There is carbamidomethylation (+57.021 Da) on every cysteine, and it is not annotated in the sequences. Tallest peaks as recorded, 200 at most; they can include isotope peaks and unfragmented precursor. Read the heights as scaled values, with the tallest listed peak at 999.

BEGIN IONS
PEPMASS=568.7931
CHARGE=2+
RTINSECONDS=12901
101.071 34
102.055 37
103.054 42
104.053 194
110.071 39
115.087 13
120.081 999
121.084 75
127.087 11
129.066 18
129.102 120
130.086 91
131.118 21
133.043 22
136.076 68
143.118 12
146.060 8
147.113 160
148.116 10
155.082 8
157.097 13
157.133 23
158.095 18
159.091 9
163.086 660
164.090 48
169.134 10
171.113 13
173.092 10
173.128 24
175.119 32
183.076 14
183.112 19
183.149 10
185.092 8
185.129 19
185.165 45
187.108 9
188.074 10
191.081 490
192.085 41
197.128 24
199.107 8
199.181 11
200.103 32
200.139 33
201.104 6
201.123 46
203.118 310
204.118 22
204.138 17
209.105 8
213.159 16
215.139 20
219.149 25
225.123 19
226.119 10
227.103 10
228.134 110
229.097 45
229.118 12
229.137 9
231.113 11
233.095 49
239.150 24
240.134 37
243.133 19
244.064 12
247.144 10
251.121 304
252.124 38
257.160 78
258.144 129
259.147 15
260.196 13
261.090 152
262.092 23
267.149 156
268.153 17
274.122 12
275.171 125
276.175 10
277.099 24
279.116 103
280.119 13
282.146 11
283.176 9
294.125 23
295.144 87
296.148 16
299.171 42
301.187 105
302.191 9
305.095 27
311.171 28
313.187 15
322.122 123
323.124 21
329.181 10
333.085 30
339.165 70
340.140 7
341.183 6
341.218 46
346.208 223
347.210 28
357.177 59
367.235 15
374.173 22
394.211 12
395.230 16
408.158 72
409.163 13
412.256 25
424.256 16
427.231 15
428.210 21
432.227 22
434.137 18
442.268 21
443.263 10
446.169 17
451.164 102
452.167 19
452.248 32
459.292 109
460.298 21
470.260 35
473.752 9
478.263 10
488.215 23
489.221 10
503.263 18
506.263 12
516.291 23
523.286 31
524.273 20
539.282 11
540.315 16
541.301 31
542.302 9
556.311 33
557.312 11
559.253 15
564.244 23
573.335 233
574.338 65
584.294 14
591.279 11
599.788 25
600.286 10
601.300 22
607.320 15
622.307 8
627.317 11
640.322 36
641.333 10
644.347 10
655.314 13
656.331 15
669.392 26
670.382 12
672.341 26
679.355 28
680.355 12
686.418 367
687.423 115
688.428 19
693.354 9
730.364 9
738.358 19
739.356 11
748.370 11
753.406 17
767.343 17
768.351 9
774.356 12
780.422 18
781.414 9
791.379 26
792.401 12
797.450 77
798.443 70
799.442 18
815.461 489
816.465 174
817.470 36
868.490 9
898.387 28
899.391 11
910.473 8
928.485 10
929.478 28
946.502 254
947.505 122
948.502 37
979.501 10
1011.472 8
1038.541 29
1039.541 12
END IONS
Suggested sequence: (carb)-FMELNLAQK 99%
Modified residues: carbamylation on the N-terminus
Elemental formula: C50H81N13O15S
Calculated monoisotopic mass: 1135.5696 Da
Error: +1.8 ppm
Explained intensity: 68%
Cleavages seen: 8 of 8
Protein match: Prefoldin subunit 3 (VBP1, P61758)
Location: 62-70
Taxon: Homo sapiens
Precursor neutral mass: 1135.572 Da
Fragment ions:
147.113 y1
275.171 y2
346.208 y3
459.292 y4
573.335 y5
686.418 y6
815.461 y7
946.502 y8
473.752 y8 2+
191.081 b1
322.122 b2
451.164 b3
564.244 b4
791.379 b6
129.102 y1-H2O
130.086 y1-NH3
257.160 y2-H2O
258.144 y2-NH3
329.181 y3-NH3
442.268 y4-NH3
556.311 y5-NH3
669.392 y6-NH3
797.450 y7-H2O
928.485 y8-H2O
929.478 y8-NH3
774.356 b6-NH3
163.086 a1
294.125 a2
157.133 internal LA-CO
185.129 internal LA
200.103 internal AQ
200.139 internal LN-CO
215.139 internal EL-CO
225.123 internal EL-H2O
228.134 internal LN
233.095 internal ME-CO
243.133 internal EL
261.090 internal ME
299.171 internal NLA
313.187 internal LAQ
339.165 internal ELN-H2O
341.218 internal LNL
357.177 internal ELN
374.173 internal MEL
412.256 internal LNLA
427.231 internal NLAQ
470.260 internal ELNL
488.215 internal MELN
101.071 Imm-Q
102.055 Imm-E
104.053 Imm-M
120.081 Imm-F
121.084 Imm-F iso1
148.116 y1 iso1
164.090 a1 iso1
192.085 b1 iso1
201.104 internal AQ iso1
229.137 internal LN iso1
259.147 y2-NH3 iso1
262.092 internal ME iso1
276.175 y2 iso1
323.124 b2 iso1
347.210 y3 iso1
452.167 b3 iso1
460.298 y4 iso1
489.221 internal MELN iso1
557.312 y5-NH3 iso1
574.338 y5 iso1
687.423 y6 iso1
688.428 y6 iso2
816.465 y7 iso1
817.470 y7 iso2
947.505 y8 iso1
948.502 y8 iso2

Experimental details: Organism(s): Homo sapiens. Proteolysis: trypsin. Method used for fragmentation: HCD.